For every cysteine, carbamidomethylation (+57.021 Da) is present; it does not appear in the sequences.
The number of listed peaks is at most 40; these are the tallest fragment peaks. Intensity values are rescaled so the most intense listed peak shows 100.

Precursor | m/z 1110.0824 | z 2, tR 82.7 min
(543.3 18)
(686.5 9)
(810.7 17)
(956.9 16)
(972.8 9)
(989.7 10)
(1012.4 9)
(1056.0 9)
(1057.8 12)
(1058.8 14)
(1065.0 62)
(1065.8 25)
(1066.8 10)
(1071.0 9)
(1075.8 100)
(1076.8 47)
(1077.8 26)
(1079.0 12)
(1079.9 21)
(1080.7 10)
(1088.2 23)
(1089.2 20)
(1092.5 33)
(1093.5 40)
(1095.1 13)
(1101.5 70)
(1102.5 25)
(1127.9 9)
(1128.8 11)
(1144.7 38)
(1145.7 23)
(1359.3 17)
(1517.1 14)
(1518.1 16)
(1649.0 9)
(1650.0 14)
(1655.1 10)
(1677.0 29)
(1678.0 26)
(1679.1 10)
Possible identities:
1. FCQLHSSGARPPAPAVPGLTR | probable, 90%
Monoisotopic mass: 2218.1429 Da | Precursor error: +3.3 ppm | Intensity explained: 49% | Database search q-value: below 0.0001 | Species: Homo sapiens | Precursor neutral mass: 2218.150 Da | Order not shown by the fragments: F1-C2, Q3-H5, S6-R10, P11-A13, P14-V16, P17-L19, T20-R21
Annotated peaks: 543.3 -> y5, 810.7 -> y8 +PAV, 1075.8 -> y11 +PPA, 956.9 -> y19^2, 686.5 -> b5, 1144.7 -> b10, 1677.0 -> b16, 972.8 -> b19^2 +PGL, 1057.8 -> y11-18, 1058.8 -> y11-17, 1649.0 -> a16, 1101.5 -> precursor-18^2, 1076.8 -> y11 iso1, 1145.7 -> b10 iso1, 1678.0 -> b16 iso1

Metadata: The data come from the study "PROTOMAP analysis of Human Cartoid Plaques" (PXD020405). Biological source: Homo sapiens. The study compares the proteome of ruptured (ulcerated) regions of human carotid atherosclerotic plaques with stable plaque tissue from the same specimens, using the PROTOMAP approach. Experimental condition: material: carotid atherosclerotic plaque tissue; clinical group: carotid atherosclerosis; method: SDS-PAGE in-gel tryptic digest, label-free LC-MS/MS; fraction: gel band 2. The digest was prepared with trypsin. The method of fragmentation was CID. Low-resolution MS/MS; allow 0.5 m/z on fragment masses.